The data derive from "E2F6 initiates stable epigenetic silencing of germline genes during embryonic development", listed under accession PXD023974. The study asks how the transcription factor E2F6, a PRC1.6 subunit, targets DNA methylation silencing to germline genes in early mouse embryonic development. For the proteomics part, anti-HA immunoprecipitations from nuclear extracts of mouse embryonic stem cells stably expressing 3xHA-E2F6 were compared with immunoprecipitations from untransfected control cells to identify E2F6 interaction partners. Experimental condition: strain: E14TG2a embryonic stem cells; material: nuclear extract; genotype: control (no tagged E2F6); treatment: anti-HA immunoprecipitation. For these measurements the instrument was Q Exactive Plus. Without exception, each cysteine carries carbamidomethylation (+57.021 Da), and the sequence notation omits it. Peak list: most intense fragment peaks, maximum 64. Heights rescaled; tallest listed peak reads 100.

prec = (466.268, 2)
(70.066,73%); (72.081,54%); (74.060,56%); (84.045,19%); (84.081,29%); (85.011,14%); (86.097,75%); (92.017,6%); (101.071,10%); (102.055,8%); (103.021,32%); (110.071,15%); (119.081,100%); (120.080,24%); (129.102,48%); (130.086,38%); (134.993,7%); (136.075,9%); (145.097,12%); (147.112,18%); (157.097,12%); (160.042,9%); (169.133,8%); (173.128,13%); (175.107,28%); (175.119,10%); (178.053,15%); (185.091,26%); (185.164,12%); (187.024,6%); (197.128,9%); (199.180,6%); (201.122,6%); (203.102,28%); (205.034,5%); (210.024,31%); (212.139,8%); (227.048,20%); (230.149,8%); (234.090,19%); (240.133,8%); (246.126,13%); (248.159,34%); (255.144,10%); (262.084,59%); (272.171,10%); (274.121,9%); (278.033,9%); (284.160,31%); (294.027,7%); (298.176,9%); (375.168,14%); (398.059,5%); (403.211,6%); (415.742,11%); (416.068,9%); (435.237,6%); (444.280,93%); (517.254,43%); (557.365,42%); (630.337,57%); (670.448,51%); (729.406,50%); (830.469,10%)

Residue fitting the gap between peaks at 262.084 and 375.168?
The spacing comes out at 113.084. That corresponds to leucine or isoleucine (L/I), residue mass 113.084.

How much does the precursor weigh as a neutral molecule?
Subtract 1.00728 from the m/z and multiply the result by 2: 930.521 Da.

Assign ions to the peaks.
m/z 147.11: y1 +K
m/z 248.16: y2 +T
m/z 444.28: y4 +PV
m/z 557.37: y5 +L
m/z 670.45: y6 +I
m/z 415.74: y7++ +C
m/z 262.08: b2 +TC
m/z 375.17: b3 +I
m/z 129.10: y1-H2O
m/z 130.09: y1-NH3
m/z 230.15: y2-H2O
m/z 74.06: a1
m/z 234.09: a2
m/z 169.13: internal-PV-CO
m/z 173.13: internal-VT-CO
m/z 197.13: internal-PV
m/z 201.12: internal-VT
m/z 246.13: internal-CI-CO
m/z 274.12: internal-CI
m/z 298.18: internal-PVT
m/z 70.07: Imm-P
m/z 72.08: Imm-V
m/z 84.08: Imm-K-NH3
m/z 86.10: Imm-L/I

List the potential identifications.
{"TCILPVTK": "99%"}

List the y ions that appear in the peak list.
y1, y2, y4, y5, y6 and y7.

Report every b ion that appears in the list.
b2 and b3.

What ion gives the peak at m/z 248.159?
Peak at m/z 248.159, assigned y2: the last 2 residues (TK), charge 1+.